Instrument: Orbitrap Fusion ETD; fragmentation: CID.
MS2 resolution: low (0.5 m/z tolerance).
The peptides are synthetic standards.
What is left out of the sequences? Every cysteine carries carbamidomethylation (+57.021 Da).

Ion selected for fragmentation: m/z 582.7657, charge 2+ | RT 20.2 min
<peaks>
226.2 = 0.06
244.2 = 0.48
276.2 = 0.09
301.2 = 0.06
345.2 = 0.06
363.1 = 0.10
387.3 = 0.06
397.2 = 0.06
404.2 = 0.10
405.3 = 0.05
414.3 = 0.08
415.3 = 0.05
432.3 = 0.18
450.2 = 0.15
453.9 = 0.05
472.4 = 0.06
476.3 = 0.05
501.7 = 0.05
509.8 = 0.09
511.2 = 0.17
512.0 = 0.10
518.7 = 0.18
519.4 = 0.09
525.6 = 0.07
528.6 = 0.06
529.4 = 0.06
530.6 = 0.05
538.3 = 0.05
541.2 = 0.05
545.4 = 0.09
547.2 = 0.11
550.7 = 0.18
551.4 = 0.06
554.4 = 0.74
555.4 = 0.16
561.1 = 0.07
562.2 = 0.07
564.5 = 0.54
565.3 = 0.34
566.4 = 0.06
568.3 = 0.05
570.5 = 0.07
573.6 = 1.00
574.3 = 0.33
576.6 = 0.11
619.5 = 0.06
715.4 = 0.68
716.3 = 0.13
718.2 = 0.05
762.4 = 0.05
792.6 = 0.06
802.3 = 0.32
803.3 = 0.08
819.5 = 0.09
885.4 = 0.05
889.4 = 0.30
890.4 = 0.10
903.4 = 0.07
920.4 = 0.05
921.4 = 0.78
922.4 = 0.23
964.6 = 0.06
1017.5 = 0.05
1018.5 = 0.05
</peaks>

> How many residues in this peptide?
Residue count: 12.

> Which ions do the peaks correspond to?
244.2 → y2 +PK
715.4 → y7
802.3 → y8 +S
889.4 → y9 +S
518.7 → y10++ +F
276.2 → b3 +AGF
363.1 → b4 +S
450.2 → b5 +S
547.2 → b6 +P
921.4 → b10
226.2 → y2-H2O
345.2 → b4-H2O
432.3 → b5-H2O
903.4 → b10-H2O
573.6 → p-H2O++
716.3 → y7 iso1
803.3 → y8 iso1
890.4 → y9 iso1
922.4 → b10 iso1

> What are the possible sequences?
AGFSSPDGSDPK (0.99)

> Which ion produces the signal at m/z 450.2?
m/z 450.2 is identified as b5, representing the first 5 residues (AGFSS), charge 1+.